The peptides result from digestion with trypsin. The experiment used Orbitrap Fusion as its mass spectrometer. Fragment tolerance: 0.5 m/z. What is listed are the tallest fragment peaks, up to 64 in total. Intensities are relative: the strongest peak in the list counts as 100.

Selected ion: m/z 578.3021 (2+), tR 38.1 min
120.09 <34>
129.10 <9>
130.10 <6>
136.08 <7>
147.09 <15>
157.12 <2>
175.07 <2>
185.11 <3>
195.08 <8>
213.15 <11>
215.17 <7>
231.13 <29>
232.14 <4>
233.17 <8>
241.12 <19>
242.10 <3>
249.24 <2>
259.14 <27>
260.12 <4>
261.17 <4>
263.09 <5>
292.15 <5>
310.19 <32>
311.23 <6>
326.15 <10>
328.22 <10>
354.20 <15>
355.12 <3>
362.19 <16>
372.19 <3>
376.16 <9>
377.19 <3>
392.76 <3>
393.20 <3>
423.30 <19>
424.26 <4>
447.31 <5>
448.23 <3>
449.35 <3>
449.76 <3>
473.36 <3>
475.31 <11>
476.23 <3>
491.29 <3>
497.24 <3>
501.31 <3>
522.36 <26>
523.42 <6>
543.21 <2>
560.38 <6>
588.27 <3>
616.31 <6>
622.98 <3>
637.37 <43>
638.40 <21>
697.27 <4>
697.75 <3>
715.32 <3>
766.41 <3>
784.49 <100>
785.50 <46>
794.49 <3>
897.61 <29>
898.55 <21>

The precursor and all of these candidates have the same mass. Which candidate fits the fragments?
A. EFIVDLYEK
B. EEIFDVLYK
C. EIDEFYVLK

Choice B (EEIFDVLYK). The matched b and y ions number 2 for A, 12 for B and 4 for C.

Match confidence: confident, 99%
Ion assignments: 120.09 imm(F), 129.10 y1-H2O, 136.08 imm(Y), 147.09 y1, 231.13 a2, 241.12 b2-H2O, 259.14 b2, 292.15 y2-H2O, 310.19 y2, 354.20 b3-H2O, 355.12 b3-H2O+i, 372.19 b3, 392.76 y6²⁺, 423.30 y3, 424.26 y3+i, 449.35 y7²⁺, 491.29 a4, 501.31 b4-H2O, 522.36 y4, 523.42 y4+i, 616.31 b5-H2O, 637.37 y5, 638.40 y5+i, 715.32 b6-H2O, 766.41 y6-H2O, 784.49 y6, 785.50 y6+i, 897.61 y7, 898.55 y7+i